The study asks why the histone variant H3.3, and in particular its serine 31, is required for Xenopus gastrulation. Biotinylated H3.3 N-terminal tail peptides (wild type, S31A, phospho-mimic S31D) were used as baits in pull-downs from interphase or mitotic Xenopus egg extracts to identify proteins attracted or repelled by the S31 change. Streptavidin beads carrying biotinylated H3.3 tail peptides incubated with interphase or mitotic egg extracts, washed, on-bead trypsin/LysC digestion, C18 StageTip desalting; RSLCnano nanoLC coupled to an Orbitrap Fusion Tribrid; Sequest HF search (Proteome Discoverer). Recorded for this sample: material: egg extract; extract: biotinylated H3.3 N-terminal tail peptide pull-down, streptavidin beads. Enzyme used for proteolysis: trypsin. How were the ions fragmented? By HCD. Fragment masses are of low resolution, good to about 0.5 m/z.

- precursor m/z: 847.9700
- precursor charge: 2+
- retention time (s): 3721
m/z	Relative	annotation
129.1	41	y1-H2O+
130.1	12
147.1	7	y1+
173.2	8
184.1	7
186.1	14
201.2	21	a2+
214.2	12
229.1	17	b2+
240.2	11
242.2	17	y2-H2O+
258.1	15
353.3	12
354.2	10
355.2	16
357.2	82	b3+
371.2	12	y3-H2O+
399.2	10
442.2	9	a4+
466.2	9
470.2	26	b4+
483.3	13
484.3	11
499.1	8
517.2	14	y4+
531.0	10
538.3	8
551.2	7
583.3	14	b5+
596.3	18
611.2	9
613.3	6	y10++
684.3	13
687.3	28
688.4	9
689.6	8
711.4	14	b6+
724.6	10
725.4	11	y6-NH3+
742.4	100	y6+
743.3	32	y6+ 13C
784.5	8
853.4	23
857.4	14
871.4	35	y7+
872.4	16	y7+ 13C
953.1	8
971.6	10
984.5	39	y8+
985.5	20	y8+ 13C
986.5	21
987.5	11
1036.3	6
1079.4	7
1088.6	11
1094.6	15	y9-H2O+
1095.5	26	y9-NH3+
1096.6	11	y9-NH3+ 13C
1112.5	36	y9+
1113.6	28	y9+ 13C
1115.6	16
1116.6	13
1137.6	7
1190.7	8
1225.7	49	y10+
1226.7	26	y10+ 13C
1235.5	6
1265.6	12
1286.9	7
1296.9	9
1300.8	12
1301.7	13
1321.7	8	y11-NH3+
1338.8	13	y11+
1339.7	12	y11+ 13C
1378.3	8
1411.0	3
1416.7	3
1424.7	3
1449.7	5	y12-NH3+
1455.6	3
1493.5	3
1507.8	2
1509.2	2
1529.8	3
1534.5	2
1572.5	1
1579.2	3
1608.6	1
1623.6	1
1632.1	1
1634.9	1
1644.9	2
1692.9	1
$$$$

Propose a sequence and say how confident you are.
{"VEQILQLEPQQELK": "99%"}

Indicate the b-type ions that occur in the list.
b2, b3, b4, b5 and b6.

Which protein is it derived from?
MSP domain-containing protein (XELAEV_18046289mg, A0A974H0F9), residues 65 to 78 (other genes whose proteins hold it: 2).